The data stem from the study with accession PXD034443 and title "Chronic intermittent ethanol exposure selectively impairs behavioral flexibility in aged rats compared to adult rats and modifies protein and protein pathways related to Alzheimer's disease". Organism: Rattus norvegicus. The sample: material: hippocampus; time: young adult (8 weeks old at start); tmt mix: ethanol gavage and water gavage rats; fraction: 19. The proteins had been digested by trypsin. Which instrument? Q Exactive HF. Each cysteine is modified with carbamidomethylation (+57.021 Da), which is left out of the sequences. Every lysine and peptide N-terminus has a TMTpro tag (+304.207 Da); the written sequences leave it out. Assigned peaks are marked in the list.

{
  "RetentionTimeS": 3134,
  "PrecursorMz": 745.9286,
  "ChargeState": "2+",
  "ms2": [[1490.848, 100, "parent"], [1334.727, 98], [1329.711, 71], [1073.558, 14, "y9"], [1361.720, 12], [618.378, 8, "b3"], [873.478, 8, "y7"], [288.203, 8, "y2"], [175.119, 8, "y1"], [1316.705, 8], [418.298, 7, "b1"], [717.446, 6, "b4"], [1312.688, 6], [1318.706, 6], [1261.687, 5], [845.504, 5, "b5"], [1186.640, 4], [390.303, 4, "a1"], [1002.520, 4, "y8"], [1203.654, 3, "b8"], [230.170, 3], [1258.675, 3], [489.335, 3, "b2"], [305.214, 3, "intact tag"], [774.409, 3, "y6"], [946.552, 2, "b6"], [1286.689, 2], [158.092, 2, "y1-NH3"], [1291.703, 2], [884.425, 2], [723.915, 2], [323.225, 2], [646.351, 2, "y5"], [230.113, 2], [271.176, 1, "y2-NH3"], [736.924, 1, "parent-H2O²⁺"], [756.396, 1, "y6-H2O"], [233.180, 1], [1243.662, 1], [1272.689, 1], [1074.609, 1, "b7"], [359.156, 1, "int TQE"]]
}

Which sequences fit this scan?
LAEVQTQELR, 99%